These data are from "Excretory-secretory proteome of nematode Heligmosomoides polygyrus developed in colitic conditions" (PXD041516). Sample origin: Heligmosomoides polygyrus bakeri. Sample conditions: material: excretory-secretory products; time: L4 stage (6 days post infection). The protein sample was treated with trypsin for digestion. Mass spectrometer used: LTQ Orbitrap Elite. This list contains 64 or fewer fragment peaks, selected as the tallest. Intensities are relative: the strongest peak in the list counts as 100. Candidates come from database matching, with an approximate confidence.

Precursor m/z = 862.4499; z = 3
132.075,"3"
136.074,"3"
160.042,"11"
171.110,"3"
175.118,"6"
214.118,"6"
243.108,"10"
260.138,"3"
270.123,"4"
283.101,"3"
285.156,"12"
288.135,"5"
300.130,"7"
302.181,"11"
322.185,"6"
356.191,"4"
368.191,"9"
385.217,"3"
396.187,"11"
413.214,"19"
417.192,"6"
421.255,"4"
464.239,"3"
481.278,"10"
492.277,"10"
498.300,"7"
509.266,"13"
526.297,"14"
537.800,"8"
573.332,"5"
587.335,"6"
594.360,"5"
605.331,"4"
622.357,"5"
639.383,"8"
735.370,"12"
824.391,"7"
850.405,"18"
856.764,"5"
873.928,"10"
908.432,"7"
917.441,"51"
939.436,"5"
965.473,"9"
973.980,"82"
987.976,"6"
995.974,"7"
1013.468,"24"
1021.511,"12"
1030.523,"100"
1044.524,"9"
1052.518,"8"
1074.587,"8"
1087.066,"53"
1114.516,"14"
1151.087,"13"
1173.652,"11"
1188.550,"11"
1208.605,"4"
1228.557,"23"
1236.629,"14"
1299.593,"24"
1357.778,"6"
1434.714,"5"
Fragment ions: no assignments
Proposed peptide: not identified
Measured neutral mass: 2584.328 Da